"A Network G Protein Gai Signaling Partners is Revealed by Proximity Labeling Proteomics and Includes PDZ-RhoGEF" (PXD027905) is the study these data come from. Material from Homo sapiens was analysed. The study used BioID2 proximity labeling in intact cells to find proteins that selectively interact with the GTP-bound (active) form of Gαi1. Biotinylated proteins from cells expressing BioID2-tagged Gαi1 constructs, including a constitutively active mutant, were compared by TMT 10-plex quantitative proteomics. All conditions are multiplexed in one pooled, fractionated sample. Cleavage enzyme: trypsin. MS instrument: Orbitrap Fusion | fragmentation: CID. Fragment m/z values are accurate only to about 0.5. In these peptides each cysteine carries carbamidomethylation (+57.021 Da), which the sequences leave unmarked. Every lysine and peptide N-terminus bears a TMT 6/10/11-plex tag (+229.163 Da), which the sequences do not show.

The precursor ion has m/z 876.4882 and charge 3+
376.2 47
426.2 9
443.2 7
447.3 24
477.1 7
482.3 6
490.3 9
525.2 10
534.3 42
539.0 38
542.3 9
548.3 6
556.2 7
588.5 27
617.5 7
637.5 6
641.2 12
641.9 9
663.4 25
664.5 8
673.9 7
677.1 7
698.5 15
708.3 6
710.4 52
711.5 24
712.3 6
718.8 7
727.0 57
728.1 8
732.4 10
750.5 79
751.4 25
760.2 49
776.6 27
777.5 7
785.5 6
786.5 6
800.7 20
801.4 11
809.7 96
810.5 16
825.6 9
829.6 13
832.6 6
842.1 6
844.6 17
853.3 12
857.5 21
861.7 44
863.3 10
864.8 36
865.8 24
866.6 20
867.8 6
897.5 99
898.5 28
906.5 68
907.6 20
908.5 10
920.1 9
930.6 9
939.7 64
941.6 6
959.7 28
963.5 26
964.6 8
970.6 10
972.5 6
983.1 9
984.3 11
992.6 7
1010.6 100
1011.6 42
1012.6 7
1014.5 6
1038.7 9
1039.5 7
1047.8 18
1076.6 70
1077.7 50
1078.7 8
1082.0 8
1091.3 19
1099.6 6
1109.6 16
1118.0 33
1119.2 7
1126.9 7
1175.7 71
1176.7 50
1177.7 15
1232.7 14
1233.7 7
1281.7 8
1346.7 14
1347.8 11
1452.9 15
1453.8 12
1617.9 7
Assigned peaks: {"376.2": "y(1)", "447.3": "y(2)", "534.3": "y(3)", "663.4": "y(4)", "750.5": "y(5)", "897.5": "y(6)", "1010.6": "y(7)", "1109.6": "y(8)", "1281.7": "y(10)", "698.5": "y(11)^2", "1452.9": "y(12)", "727.0": "y(12)^2", "776.6": "y(13)^2", "861.7": "y(15)^2", "959.7": "y(17)^2", "490.3": "b(2)", "710.4": "b(4)", "906.5": "b(6)", "963.5": "b(7)", "1076.6": "b(8)", "539.0": "b(8)^2", "1175.7": "b(9)", "588.5": "b(9)^2", "1232.7": "b(10)", "1346.7": "b(11)", "673.9": "b(11)^2", "760.2": "b(13)^2", "1617.9": "b(14)", "809.7": "b(14)^2", "939.7": "b(16)^2", "983.1": "b(17)^2", "1047.8": "b(18)^2", "1091.3": "b(19)^2", "732.4": "y(5)-18", "992.6": "y(7)-18", "930.6": "b(16)-18^2", "1038.7": "b(18)-18^2", "664.5": "y(4)+i", "711.5": "b(4)+i", "751.4": "y(5)+i", "898.5": "y(6)+i", "907.6": "b(6)+i", "964.6": "b(7)+i", "1011.6": "y(7)+i", "1077.7": "b(8)+i", "1176.7": "b(9)+i", "1233.7": "b(10)+i", "1347.8": "b(11)+i", "1453.8": "y(12)+i"}
Proposed sequence: IFGYPVGIVGNN(deam)GVLFSESAK (prob. 90%)
Modifications: deamidation on N12
Molecular formula: C117[13C]8H193N25[15N]2O34
Error: +0.6 ppm
Matched intensity: 75%
Bonds covered: 16 of 20
Neutral mass: 2626.443 Da
Residues the ladder does not order: I1-F2, G3-Y4, P5-V6, N12-G13